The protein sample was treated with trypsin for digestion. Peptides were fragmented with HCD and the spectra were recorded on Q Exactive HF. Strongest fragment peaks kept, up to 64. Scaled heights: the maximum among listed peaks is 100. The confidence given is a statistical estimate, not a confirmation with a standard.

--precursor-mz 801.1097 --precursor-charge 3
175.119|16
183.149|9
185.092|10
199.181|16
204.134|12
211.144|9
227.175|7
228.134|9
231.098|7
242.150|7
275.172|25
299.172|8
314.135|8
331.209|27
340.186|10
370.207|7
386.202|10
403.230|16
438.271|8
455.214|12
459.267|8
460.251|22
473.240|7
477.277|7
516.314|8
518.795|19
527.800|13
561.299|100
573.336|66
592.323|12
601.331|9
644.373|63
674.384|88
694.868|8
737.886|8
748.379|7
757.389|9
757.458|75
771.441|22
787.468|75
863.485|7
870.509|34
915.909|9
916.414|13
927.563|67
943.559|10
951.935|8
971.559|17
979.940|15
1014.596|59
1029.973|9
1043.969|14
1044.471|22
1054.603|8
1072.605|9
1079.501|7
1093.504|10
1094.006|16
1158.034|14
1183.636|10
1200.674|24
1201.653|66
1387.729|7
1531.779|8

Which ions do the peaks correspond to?
y2+ 204.134, y3+ 275.172, y4+ 403.230, y5+ 516.314, y6+ 573.336, y7+ 644.373, y8+ 757.458, y10+ 927.563, y11+ 1014.596, y12+ 1200.674, b7+ 771.441, b8+ 870.509, b9+ 971.559, b10+ 1072.605, b11+ 1201.653, b11++ 601.331, b12+ 1387.729, b13++ 737.886, b14+ 1531.779, y4-NH3+ 386.202, b9-H2O++ 477.277, b10-H2O+ 1054.603, b10-H2O++ 527.800, b11-H2O+ 1183.636, b11-H2O++ 592.323, b14-H2O++ 757.389, a9+ 943.559, int(II-CO) 199.181, int(II) 227.175, int(TE) 231.098, int(LQ) 242.150, int(GLQ) 299.172, int(AGLQ) 370.207, int(PEFV) 473.240

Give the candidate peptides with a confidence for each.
{"LGVKPEFVTTEWSGIIAGLQAGK": "confident, 99%"}